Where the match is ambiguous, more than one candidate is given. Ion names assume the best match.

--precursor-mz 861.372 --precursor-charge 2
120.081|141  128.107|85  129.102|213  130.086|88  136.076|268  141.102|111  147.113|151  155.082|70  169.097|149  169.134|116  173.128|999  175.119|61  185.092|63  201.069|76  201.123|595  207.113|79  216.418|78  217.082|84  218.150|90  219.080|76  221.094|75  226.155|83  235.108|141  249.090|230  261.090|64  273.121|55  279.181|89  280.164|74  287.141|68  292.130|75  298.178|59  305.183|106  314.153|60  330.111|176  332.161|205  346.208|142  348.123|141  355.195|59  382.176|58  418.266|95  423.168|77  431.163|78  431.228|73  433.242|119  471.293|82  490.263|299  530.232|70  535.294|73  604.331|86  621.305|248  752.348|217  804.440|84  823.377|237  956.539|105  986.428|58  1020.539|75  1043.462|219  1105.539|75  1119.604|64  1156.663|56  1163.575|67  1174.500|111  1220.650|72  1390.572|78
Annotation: 147.11 = y1, 218.15 = y2, 346.21 = y4, 433.24 = y5, 490.26 = y6, 621.31 = y7, 752.35 = y8, 823.38 = y9, 986.43 = y10, 1043.46 = y11, 1174.50 = y12, 1390.57 = y14, 201.12 = b2, 332.16 = b3, 129.10 = y1-H2O, 130.09 = y1-NH3, 314.15 = b3-H2O, 530.23 = b5-H2O, 173.13 = a2, 201.07 = internal MS-H2O, 207.11 = internal YA-CO, 217.08 = internal SE, 219.08 = internal MS, 221.09 = internal GY, 235.11 = internal YA, 261.09 = internal EM, 273.12 = internal GSGA, 292.13 = internal GYA, 330.11 = internal MSE-H2O, 348.12 = internal MSE, 423.17 = internal MGYA, 136.08 = Y immonium
Proposed sequence: TVMSEMGYAMMGSGAAK
Estimated confidence: secure
Formula: C70H116N18O24S4
Calculated monoisotopic mass: 1720.7293 Da
Explained intensity: 67%
Bond coverage: 13 of 16
Apparently also in the isolation window: M(+15.99)TGPVTVGETVVM(+15.99)QIK [z=2] - 249.09 = b2, 535.29 = y4, 1020.54 = y9, 1119.60 = y10, 1220.65 = y11

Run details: The study covers Candida albicans and Proteus mirabilis HI4320. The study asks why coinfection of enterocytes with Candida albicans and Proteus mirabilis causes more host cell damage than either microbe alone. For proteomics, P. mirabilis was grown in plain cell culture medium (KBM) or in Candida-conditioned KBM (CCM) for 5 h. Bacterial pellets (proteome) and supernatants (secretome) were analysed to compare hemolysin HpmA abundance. Sample conditions: strain: HI4320; medium: KBM cell culture medium; treatment: none (unconditioned medium); time: 5 h. The proteins were cleaved with trypsin. Recorded on Q Exactive HF.